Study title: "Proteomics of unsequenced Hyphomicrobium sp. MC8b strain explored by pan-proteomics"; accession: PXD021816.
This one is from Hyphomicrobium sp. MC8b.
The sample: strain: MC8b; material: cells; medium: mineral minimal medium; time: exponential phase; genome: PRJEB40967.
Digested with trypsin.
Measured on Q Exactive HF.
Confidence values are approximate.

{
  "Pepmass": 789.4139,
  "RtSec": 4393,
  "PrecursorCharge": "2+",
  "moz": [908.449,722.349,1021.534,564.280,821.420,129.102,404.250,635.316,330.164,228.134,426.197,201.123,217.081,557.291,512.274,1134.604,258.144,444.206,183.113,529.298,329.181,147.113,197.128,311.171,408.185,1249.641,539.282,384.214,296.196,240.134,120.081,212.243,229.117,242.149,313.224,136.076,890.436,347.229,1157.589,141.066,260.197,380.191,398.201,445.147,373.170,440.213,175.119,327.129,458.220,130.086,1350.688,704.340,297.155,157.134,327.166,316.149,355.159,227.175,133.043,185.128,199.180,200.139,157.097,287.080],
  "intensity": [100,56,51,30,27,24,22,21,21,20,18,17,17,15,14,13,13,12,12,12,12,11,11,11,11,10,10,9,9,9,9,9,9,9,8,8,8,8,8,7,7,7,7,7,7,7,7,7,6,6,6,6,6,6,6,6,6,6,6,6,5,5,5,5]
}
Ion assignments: no assignments
Peptide: unassigned
Observed mass: 1576.813 Da